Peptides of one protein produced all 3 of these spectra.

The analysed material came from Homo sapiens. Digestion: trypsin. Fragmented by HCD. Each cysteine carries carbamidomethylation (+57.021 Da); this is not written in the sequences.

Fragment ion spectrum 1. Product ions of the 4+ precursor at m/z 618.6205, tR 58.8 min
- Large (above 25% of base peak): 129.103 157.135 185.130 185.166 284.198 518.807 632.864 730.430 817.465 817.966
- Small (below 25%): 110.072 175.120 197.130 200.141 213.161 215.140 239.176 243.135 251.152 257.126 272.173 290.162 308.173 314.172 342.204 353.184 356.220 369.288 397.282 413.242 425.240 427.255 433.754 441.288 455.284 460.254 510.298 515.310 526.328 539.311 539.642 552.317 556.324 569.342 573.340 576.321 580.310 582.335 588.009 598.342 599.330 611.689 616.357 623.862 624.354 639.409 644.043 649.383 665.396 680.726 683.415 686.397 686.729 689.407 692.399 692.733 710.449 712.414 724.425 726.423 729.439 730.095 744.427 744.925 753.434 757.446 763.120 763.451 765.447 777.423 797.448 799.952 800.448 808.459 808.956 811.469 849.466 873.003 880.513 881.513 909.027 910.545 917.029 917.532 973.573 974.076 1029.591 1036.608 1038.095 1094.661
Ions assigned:
175.120  y1+
272.173  y2+
515.310  y4+
616.357  y5+
729.439  y6+
433.754  y7++
1036.608  y9+
518.807  y9++
576.321  y10++
632.864  y11++
689.407  y12++
753.434  y13++
817.465  y14++
881.513  y15++
588.009  y15+++
917.029  y16++
611.689  y16+++
973.573  y17++
649.383  y17+++
1038.095  y18++
692.399  y18+++
730.095  y19+++
763.120  y20+++
185.130  b2+
284.198  b3+
397.282  b4+
526.328  b5+
639.409  b6+
710.449  b7+
1094.661  b10+
598.342  y5-H2O+
599.330  y5-NH3+
712.414  y6-NH3+
356.220  y6-H2O++
849.466  y7-NH3+
425.240  y7-NH3++
510.298  y9-NH3++
623.862  y11-H2O++
624.354  y11-NH3++
744.427  y13-H2O++
744.925  y13-NH3++
808.459  y14-H2O++
808.956  y14-NH3++
873.003  y15-NH3++
1029.591  y18-NH3++
157.135  a2+
369.288  a4+
185.166  internal-LV-CO
197.130  internal-LT-H2O
200.141  internal-AK
213.161  internal-LV
215.140  internal-LT
243.135  internal-LE
251.152  internal-LH
257.126  internal-QQ
308.173  internal-GLH
314.172  internal-ELA
342.204  internal-VLE
427.255  internal-LELA
441.288  internal-LAKQ
110.072  imm(H)
692.733  y18+++ M+1
730.430  y19+++ M+1
763.451  y20+++ M+1
817.966  y14++ M+1
917.532  y16++ M+1
974.076  y17++ M+1
ID: ALVLELAKQQILDGLHLTSRPR
Chance of being right: 99%
Alternatives: -

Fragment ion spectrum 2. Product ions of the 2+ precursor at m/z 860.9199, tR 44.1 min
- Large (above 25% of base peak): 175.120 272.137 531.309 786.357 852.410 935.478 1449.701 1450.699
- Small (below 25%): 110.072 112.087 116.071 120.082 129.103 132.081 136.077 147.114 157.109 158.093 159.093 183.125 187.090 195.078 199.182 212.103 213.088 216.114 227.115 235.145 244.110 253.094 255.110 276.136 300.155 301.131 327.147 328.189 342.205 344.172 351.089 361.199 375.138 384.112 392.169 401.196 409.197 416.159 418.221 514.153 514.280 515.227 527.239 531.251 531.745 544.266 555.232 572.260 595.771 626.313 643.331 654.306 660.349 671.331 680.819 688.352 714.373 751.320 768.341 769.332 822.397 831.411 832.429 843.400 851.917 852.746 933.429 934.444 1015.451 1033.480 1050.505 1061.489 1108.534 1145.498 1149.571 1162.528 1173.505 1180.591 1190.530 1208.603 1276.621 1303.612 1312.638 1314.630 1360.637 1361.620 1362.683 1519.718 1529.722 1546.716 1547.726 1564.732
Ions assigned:
175.120  y1+
361.199  y2+
418.221  y3+
531.309  y4+
660.349  y5+
935.478  y7+
1050.505  y8+
1149.571  y9+
1312.638  y10+
1449.701  y11+
1564.732  y12+
272.137  b2+
409.197  b3+
572.260  b4+
671.331  b5+
786.357  b6+
933.429  b7+
1061.489  b8+
531.251  b8++
1190.530  b9+
595.771  b9++
1303.612  b10+
1360.637  b11+
680.819  b11++
1546.716  b12+
157.109  y1-H2O+
158.093  y1-NH3+
344.172  y2-NH3+
401.196  y3-NH3+
514.280  y4-NH3+
1033.480  y8-NH3+
255.110  b2-NH3+
392.169  b3-NH3+
555.232  b4-NH3+
654.306  b5-NH3+
768.341  b6-H2O+
769.332  b6-NH3+
1173.505  b9-NH3+
544.266  a4+
643.331  a5+
1162.528  a9+
851.917  precursor-H2O++
852.410  precursor-NH3++
216.114  internal-GW-CO
244.110  internal-GW
253.094  internal-DH
276.136  internal-FQ
300.155  internal-ELG
301.131  internal-HY
416.159  internal-DHY
515.227  internal-DHYV
110.072  imm(H)
112.087  imm(R-NH3)
120.082  imm(F)
136.077  imm(Y)
159.093  imm(W)
1450.699  y11+ M+1
1547.726  b12+ M+1
ID: RDHYVDFQELGWR
Chance of being right: 99%
Alternatives: -

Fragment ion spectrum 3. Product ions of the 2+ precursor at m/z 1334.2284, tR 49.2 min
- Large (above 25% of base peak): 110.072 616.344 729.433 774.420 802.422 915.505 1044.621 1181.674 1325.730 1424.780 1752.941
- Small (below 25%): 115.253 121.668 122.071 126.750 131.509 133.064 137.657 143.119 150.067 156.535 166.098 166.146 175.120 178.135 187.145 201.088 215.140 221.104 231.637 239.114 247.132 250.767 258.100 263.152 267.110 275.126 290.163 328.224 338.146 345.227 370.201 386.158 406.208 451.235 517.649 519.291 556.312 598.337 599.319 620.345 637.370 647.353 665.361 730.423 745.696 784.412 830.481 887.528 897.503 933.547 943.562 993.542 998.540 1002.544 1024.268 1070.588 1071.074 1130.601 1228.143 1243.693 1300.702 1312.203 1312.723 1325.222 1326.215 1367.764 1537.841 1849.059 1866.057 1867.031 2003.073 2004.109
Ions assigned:
175.120  y1+
345.227  y3+
519.291  y5+
616.344  y6+
729.433  y7+
830.481  y8+
943.562  y9+
1044.621  y10+
1181.674  y11+
1367.764  y12+
1424.780  y13+
1537.841  y14+
1752.941  y16+
1866.057  y17+
2003.073  y18+
1070.588  y19++
215.140  b2+
328.224  b3+
665.361  b6+
802.422  b7+
915.505  b8+
1130.601  b10+
1243.693  b11+
1300.702  b12+
598.337  y6-H2O+
599.319  y6-NH3+
993.542  y18-NH3++
647.353  b6-H2O+
784.412  b7-H2O+
897.503  b8-H2O+
998.540  b9-H2O+
187.145  a2+
637.370  a6+
1325.222  precursor-H2O++
1325.730  precursor-NH3++
201.088  internal-AE
221.104  internal-HT-H2O
239.114  internal-HT
247.132  internal-HH-CO
267.110  internal-EH
275.126  internal-HH
338.146  internal-AEH
451.235  internal-LAEH
110.072  imm(H)
ID: TLLAEHHITNLGWHTLTLPSSGLR
Chance of being right: 99%
Alternatives: -

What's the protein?
Inhibin beta E chain (INHBE, P58166).

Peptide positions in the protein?
ALVLELAKQQILDGLHLTSRPR (41-62), TLLAEHHITNLGWHTLTLPSSGLR (156-179), RDHYVDFQELGWR (250-262).

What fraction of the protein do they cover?
A total of 59 of 350 residues (17%).